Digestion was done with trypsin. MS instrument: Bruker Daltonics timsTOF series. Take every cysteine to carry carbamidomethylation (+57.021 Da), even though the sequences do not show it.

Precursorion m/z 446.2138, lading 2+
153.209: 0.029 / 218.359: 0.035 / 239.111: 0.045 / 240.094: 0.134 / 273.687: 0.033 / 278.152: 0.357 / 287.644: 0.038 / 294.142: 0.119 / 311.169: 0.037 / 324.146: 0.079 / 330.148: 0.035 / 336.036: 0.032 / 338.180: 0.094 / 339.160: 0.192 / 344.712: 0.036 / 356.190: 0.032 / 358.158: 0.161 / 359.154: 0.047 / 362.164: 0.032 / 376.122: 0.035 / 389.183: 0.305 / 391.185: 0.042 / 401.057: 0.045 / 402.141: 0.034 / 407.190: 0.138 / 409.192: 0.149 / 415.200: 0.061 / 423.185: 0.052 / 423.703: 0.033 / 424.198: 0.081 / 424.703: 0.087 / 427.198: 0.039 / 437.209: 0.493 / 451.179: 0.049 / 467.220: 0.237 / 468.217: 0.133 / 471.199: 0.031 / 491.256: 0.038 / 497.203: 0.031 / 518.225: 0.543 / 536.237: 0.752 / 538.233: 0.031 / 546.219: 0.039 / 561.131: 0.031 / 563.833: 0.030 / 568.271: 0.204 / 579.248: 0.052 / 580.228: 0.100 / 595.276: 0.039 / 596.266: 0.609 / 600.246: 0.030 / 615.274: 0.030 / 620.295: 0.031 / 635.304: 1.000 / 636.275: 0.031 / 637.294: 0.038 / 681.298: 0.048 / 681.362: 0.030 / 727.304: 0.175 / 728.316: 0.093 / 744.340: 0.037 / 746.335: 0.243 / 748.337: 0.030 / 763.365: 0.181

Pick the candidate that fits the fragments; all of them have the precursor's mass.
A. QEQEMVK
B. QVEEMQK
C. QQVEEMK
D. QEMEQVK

Answer: C
Counting the matched b and y ions gives 1 for A, 1 for B, 6 for C and 1 for D.

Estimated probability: 99%
Fragment ions: 239.111 -> b2-H2O | 240.094 -> b2-NH3 | 278.152 -> y2 | 338.180 -> b3-H2O | 339.160 -> b3-NH3 | 356.190 -> b3 | 358.158 -> VEE internal | 389.183 -> y3-H2O | 407.190 -> y3 | 437.209 -> precursor-H2O^2 | 467.220 -> b4-H2O | 518.225 -> y4-H2O | 536.237 -> y4 | 596.266 -> b5-H2O | 635.304 -> y5 | 727.304 -> b6-H2O | 746.335 -> y6-NH3 | 763.365 -> y6